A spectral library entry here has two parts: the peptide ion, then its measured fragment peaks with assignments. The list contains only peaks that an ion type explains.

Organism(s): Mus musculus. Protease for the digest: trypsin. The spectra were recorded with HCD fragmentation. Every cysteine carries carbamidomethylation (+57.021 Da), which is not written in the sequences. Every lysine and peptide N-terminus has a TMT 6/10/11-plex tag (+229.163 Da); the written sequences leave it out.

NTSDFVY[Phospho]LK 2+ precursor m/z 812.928
<pre>
<p m="120.08" h="14"/> (F immonium)
<p m="136.08" h="10"/> (Y immonium)
<p m="216.04" h="11"/> (Y(ph) immonium)
<p m="230.17" h="100"/> (whole tag)
<p m="316.22" h="9"/> (a(1))
<p m="344.21" h="26"/> (b(1))
<p m="376.27" h="48"/> (y(1))
<p m="417.26" h="7"/> (a(2))
<p m="427.25" h="2"/> (b(2)-H2O)
<p m="445.26" h="15"/> (b(2))
<p m="489.36" h="16"/> (y(2))
<p m="504.30" h="3"/> (a(3))
<p m="532.29" h="6"/> (b(3))
<p m="629.31" h="2"/> (b(4)-H2O)
<p m="630.30" h="5"/> (b(4)-NH3)
<p m="647.32" h="59"/> (b(4))
<p m="732.39" h="11"/> (y(3))
<p m="763.94" h="3"/> (parent-H3PO4^2+)
<p m="766.39" h="2"/> (a(5))
<p m="794.39" h="15"/> (b(5))
<p m="803.91" h="3"/> (parent-H2O^2+)
<p m="804.41" h="5"/> (parent-NH3^2+)
<p m="831.46" h="5"/> (y(4))
<p m="893.46" h="15"/> (b(6))
<p m="978.53" h="20"/> (y(5))
<p m="1093.56" h="4"/> (y(6))
<p m="1136.48" h="10"/> (b(7))
<p m="1180.59" h="3"/> (y(7))
<p m="1249.57" h="6"/> (b(8))
<p m="1281.63" h="5"/> (y(8))
</pre>
Est. probability: 99%

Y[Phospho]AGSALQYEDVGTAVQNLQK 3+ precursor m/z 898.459
<pre>
<p m="101.07" h="24"/> (Q immonium)
<p m="102.06" h="8"/> (E immonium)
<p m="136.08" h="62"/> (Y immonium)
<p m="212.10" h="14"/> (int GTA-H2O)
<p m="228.13" h="8"/> (int VQ)
<p m="230.11" h="6"/> (int GTA)
<p m="230.17" h="67"/> (whole tag)
<p m="242.15" h="17"/> (int LQ)
<p m="243.11" h="8"/> (int QN)
<p m="245.08" h="12"/> (int ED)
<p m="264.13" h="6"/> (int QY-CO)
<p m="265.12" h="10"/> (int YE-CO)
<p m="275.10" h="6"/> (int YE-H2O)
<p m="292.13" h="6"/> (int QY)
<p m="293.11" h="19"/> (int YE)
<p m="329.18" h="8"/> (int GSAL)
<p m="342.18" h="7"/> (int VQN)
<p m="376.27" h="75"/> (y(1))
<p m="408.14" h="35"/> (int YED)
<p m="473.20" h="16"/> (b(1))
<p m="486.32" h="6"/> (y(2)-H2O)
<p m="487.30" h="13"/> (y(2)-NH3)
<p m="504.33" h="81"/> (y(2))
<p m="536.20" h="11"/> (int QYED)
<p m="544.24" h="13"/> (b(2))
<p m="601.26" h="11"/> (b(3))
<p m="617.42" h="40"/> (y(3))
<p m="660.30" h="6"/> (a(4))
<p m="670.28" h="23"/> (b(4)-H2O)
<p m="688.29" h="20"/> (b(4))
<p m="714.43" h="9"/> (y(4)-NH3)
<p m="731.33" h="16"/> (a(5))
<p m="731.46" h="49"/> (y(4))
<p m="741.32" h="34"/> (b(5)-H2O)
<p m="759.33" h="86"/> (b(5))
<p m="842.49" h="20"/> (y(5)-NH3)
<p m="844.42" h="20"/> (a(6))
<p m="859.52" h="47"/> (y(5))
<p m="872.41" h="75"/> (b(6))
<p m="958.59" h="39"/> (y(6))
<p m="972.47" h="10"/> (a(7))
<p m="1000.47" h="100"/> (b(7))
<p m="1029.62" h="19"/> (y(7))
<p m="1130.67" h="12"/> (y(8))
<p m="1135.53" h="6"/> (a(8))
<p m="1163.53" h="16"/> (b(8))
<p m="1169.69" h="9"/> (y(9)-H2O)
<p m="1170.67" h="13"/> (y(9)-NH3)
<p m="1187.69" h="36"/> (y(9))
<p m="1292.58" h="14"/> (b(9))
<p m="1407.60" h="26"/> (b(10))
<p m="1506.67" h="7"/> (b(11))
</pre>
Est. probability: 99%

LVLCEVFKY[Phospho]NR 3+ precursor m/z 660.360
<pre>
<p m="102.06" h="14"/> (E immonium)
<p m="112.09" h="10"/> (R-NH3 immonium)
<p m="120.08" h="25"/> (F immonium)
<p m="133.04" h="13"/> (C(cam) immonium)
<p m="136.08" h="3"/> (Y immonium)
<p m="158.09" h="5"/> (y(1)-NH3)
<p m="175.12" h="35"/> (y(1))
<p m="216.04" h="13"/> (Y(ph) immonium)
<p m="230.17" h="100"/> (whole tag)
<p m="272.13" h="9"/> (y(2)-NH3)
<p m="289.16" h="5"/> (y(2))
<p m="290.08" h="8"/> (int CE)
<p m="315.26" h="24"/> (a(1))
<p m="343.25" h="58"/> (b(1))
<p m="389.15" h="3"/> (int CEV)
<p m="403.16" h="5"/> (int LCE)
<p m="414.33" h="6"/> (a(2))
<p m="442.32" h="43"/> (b(2))
<p m="532.19" h="10"/> (y(3))
<p m="555.41" h="31"/> (b(3))
<p m="568.30" h="7"/> (y(6)^2+)
<p m="687.44" h="6"/> (a(4))
<p m="715.44" h="15"/> (b(4))
<p m="816.49" h="9"/> (a(5))
<p m="844.48" h="30"/> (b(5))
<p m="889.45" h="2"/> (y(4))
<p m="915.55" h="2"/> (a(6))
<p m="943.55" h="12"/> (b(6))
<p m="1036.51" h="7"/> (y(5))
<p m="1090.62" h="3"/> (b(7))
<p m="1537.75" h="3"/> (y(9))
</pre>
Est. probability: 99%

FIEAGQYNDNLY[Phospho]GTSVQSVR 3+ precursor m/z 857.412
<pre>
<p m="101.07" h="11"/> (Q immonium)
<p m="102.06" h="5"/> (E immonium)
<p m="120.08" h="19"/> (F immonium)
<p m="136.08" h="100"/> (Y immonium)
<p m="158.09" h="10"/> (y(1)-NH3)
<p m="175.12" h="41"/> (y(1))
<p m="186.09" h="12"/> (int GQ)
<p m="200.14" h="8"/> (int NL-CO)
<p m="216.04" h="26"/> (Y(ph) immonium)
<p m="228.13" h="5"/> (int NL)
<p m="230.08" h="16"/> (int ND)
<p m="230.17" h="60"/> (whole tag)
<p m="274.19" h="5"/> (y(2))
<p m="278.11" h="4"/> (int YN)
<p m="349.24" h="9"/> (a(1))
<p m="361.22" h="22"/> (y(3))
<p m="377.24" h="29"/> (b(1))
<p m="393.14" h="5"/> (int YND)
<p m="462.32" h="4"/> (a(2))
<p m="489.28" h="20"/> (y(4))
<p m="490.32" h="33"/> (b(2))
<p m="588.35" h="17"/> (y(5))
<p m="591.37" h="6"/> (a(3))
<p m="619.37" h="67"/> (b(3))
<p m="675.38" h="23"/> (y(6))
<p m="690.40" h="46"/> (b(4))
<p m="747.42" h="32"/> (b(5))
<p m="776.42" h="5"/> (y(7))
<p m="833.45" h="53"/> (y(8))
<p m="847.48" h="13"/> (a(6))
<p m="875.48" h="57"/> (b(6))
<p m="1010.55" h="4"/> (a(7))
<p m="1038.54" h="16"/> (b(7))
<p m="1058.46" h="4"/> (y(9)-H2O)
<p m="1076.48" h="51"/> (y(9))
<p m="1152.59" h="6"/> (b(8))
<p m="1189.56" h="13"/> (y(10))
<p m="1267.62" h="10"/> (b(9))
<p m="1303.60" h="4"/> (y(11))
<p m="1364.61" h="4"/> (b(10)-NH3)
<p m="1381.65" h="5"/> (b(10))
</pre>
Est. probability: 99%